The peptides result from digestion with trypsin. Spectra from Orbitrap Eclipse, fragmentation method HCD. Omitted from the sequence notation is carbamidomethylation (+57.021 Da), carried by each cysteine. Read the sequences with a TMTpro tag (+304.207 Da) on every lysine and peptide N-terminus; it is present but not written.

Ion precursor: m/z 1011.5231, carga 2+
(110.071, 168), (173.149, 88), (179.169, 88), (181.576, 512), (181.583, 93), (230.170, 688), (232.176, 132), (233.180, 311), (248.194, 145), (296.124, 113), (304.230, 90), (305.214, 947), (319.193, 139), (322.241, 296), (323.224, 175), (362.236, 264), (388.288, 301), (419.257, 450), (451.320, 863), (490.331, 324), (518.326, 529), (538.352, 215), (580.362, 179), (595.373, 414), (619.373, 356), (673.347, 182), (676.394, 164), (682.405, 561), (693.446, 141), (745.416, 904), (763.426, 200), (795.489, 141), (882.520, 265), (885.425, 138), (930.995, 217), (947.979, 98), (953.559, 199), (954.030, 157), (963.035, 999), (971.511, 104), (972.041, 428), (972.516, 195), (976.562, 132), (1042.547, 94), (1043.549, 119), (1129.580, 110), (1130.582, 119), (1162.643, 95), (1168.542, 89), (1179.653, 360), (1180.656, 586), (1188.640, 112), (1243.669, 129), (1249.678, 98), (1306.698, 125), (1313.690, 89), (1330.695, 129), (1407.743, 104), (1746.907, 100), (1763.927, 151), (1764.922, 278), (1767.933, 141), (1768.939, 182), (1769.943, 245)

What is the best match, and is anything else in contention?
GGVTGS(+79.97)PEASISGSK
Confidence: 99%

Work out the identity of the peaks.
451.320: y1 +K, 538.352: y2 +S, 595.373: y3 +G, 682.405: y4 +S, 795.489: y5 +I, 882.520: y6 +S, 953.559: y7 +A, 1179.653: y9 +PE, 362.236: b1 +G, 419.257: b2 +G, 518.326: b3 +V, 619.373: b4 +T, 676.394: b5 +G, 745.416: b6-H3PO4, 971.511: b8-H3PO4, 1042.547: b9-H3PO4, 1129.580: b10-H3PO4, 490.331: a3, 305.214: whole tag, 1043.549: b9-H3PO4 isotope, 1130.582: b10-H3PO4 isotope

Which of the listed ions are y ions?
y1, y2, y3, y4, y5, y6, y7 and y9.

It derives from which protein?
AHNAK nucleoprotein (Ahnak, E9Q616), residues 5499 to 5513.